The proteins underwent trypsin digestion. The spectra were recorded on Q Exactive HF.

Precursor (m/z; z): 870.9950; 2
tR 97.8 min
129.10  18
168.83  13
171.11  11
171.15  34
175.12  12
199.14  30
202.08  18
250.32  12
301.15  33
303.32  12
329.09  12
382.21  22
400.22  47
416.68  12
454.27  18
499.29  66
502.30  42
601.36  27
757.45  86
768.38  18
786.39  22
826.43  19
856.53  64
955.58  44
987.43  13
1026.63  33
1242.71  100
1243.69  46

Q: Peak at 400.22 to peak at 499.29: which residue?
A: Difference 99.07, in line with valine (V) (residue mass 99.07).

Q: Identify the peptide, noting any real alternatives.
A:
- VVSNVSEAVVGVVNIQK | 99%

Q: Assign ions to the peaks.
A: {"y1-18": 129.10, "internal AV": 171.11, "a2": 171.15, "b2": 199.14, "internal SN": 202.08, "internal VSN": 301.15, "b4-18": 382.21, "b4": 400.22, "b5": 499.29, "y4": 502.30, "y5": 601.36, "y7": 757.45, "b8-18": 768.38, "b8": 786.39, "y8": 856.53, "y9": 955.58, "y10": 1026.63, "y12": 1242.71}

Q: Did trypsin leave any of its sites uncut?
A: There are none.

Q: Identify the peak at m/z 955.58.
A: The ion observed at m/z 955.58 is y9. It represents the last 9 residues (VVGVVNIQK), charge 1+.

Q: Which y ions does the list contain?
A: y4, y5, y7, y8, y9, y10 and y12.

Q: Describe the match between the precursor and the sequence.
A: The mass error is -1.6 ppm, as the calculated m/z is 870.9964.